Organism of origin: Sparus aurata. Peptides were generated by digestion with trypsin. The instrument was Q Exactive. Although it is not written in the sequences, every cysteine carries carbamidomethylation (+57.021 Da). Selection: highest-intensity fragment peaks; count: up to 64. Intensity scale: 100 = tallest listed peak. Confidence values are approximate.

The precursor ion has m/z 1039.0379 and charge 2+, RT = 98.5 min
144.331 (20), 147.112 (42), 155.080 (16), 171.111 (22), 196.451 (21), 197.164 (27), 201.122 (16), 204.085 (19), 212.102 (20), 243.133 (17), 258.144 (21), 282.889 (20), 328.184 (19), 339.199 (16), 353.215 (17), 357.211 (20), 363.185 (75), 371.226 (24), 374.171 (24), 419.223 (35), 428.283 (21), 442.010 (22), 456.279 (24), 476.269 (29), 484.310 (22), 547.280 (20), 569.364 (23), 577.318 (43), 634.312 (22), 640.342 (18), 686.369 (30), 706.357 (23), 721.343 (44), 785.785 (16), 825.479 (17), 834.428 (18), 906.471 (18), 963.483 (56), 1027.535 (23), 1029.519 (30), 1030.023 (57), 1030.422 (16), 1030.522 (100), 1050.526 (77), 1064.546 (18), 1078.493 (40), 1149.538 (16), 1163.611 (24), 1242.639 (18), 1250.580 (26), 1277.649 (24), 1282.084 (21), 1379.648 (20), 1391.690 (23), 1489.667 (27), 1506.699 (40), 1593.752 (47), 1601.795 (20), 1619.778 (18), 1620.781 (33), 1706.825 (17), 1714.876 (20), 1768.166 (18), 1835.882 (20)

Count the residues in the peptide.
Residue count: 19.

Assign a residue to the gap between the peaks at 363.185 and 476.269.
The match is leucine or isoleucine (L/I): gap 113.084, residue mass 113.084.

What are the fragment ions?
y(1): 147.112
LS internal: 201.122
LE internal: 243.133
y(2)-H2O: 258.144
b(3)-H2O: 353.215
y(3): 363.185
b(3): 371.226
y(4): 476.269
b(4): 484.310
y(5): 577.318
b(6): 686.369
y(6): 706.357
y(8): 906.471
b(9): 1027.535
prec-H2O^2+: 1030.023
prec-NH3^2+: 1030.522
y(10): 1050.526
y(11): 1163.611
y(12): 1277.649
y(13): 1391.690
y(15): 1593.752
b(15): 1601.795
y(16): 1706.825
b(16): 1714.876
y(17): 1835.882

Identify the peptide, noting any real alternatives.
1. KLELSDNNLSGSLETLSEK [secure]
Likely interfering peptide: KLDVLQQTADEISSQTGNK (2+), giving b(3) 357.211, y(4) 419.223, b(4) 456.279, y(5) 547.280, b(5) 569.364, y(6) 634.312, y(7) 721.343, b(7) 825.479, y(8) 834.428, y(10) 1078.493, y(11) 1149.538, y(12) 1250.580, y(14) 1506.699, y(15) 1619.778